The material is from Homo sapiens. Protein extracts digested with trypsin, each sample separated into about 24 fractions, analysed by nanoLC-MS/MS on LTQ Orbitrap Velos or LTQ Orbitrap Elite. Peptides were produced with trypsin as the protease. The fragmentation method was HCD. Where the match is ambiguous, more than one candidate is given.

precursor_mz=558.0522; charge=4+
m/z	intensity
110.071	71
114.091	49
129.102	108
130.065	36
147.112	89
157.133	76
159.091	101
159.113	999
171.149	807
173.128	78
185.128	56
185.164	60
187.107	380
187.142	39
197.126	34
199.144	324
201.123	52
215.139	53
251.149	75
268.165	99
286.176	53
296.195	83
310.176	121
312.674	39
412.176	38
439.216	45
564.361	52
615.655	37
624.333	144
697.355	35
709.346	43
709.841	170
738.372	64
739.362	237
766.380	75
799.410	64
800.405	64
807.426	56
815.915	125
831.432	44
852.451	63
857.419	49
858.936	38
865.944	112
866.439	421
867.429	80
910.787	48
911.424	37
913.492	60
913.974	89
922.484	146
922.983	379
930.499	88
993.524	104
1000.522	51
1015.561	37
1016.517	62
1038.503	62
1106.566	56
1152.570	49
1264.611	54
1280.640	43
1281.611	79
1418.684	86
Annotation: 147.112 y1 +K, 310.176 y2 +Y, 439.216 y3 +E, 624.333 y5 +GK, 312.674 y5^2, 739.362 y6 +N(deam), 852.451 y7 +L, 1281.611 y10 +QDW, 709.841 y11^2 +H, 766.380 y12^2 +L, 815.915 y13^2 +V, 866.439 y14^2 +T, 922.983 y15^2 +L, 615.655 y15^3, 199.144 b2 +VV, 286.176 b3 +S, 129.102 y1-H2O, 913.974 y15-H2O^2, 268.165 b3-H2O, 171.149 a2, 159.113 VS-CO internal, 173.128 TV-CO internal, 187.107 VS internal, 187.142 LT-CO internal, 197.126 LT-H2O internal, 201.123 TV internal, 215.139 LT internal, 251.149 LH internal, 110.071 imm. H, 159.091 imm. W
Interpretation: VVSVLTVLHQDWLN(deam)GKEYK (confidence 0.98)
Calculated mass: 2228.1841 Da
Matched intensity: 72%
Stretches of unproven order: Q10-W12, G15-K16